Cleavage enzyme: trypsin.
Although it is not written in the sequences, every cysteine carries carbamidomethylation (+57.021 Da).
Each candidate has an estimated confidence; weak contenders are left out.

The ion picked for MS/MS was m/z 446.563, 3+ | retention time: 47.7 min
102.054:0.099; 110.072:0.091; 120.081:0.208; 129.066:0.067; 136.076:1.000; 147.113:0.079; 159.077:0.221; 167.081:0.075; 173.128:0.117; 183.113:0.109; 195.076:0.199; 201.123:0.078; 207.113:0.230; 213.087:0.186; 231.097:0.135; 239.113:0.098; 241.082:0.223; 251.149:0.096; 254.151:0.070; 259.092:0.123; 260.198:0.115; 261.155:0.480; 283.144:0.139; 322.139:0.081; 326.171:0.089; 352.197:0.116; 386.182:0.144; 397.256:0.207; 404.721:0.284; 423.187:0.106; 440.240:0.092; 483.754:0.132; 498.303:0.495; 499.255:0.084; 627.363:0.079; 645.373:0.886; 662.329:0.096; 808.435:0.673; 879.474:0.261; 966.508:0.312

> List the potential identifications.
EEISAYFTHLK
Confidence: 0.99

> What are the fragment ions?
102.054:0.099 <a1>; 110.072:0.091 <immonium H>; 120.081:0.208 <immonium F>; 129.066:0.067 <?>; 136.076:1.000 <immonium Y>; 147.113:0.079 <y1>; 159.077:0.221 <int. SA>; 167.081:0.075 <?>; 173.128:0.117 <int. IS-CO>; 183.113:0.109 <int. IS-H2O>; 195.076:0.199 <?>; 201.123:0.078 <int. IS>; 207.113:0.230 <?>; 213.087:0.186 <?>; 231.097:0.135 <a2>; 239.113:0.098 <int. TH>; 241.082:0.223 <b2-H2O>; 251.149:0.096 <int. HL>; 254.151:0.070 <?>; 259.092:0.123 <b2>; 260.198:0.115 <y2>; 261.155:0.480 <?>; 283.144:0.139 <?>; 322.139:0.081 <int. SAY>; 326.171:0.089 <?>; 352.197:0.116 <int. THL>; 386.182:0.144 <int. FTH>; 397.256:0.207 <y3>; 404.721:0.284 <y6^2+>; 423.187:0.106 <?>; 440.240:0.092 <y7^2+>; 483.754:0.132 <y8^2+>; 498.303:0.495 <y4>; 499.255:0.084 <?>; 627.363:0.079 <y5-H2O>; 645.373:0.886 <y5>; 662.329:0.096 <?>; 808.435:0.673 <y6>; 879.474:0.261 <y7>; 966.508:0.312 <y8>

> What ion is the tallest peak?
That's immonium Y at m/z 136.076, in other words the immonium ion of tyrosine.

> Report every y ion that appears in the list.
y1, y2, y3, y4, y5, y6, y7 and y8.

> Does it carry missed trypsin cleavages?
Missed cleavages: none.

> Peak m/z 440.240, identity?
m/z 440.240: y7^2+, the last 7 residues (AYFTHLK), charge 2+.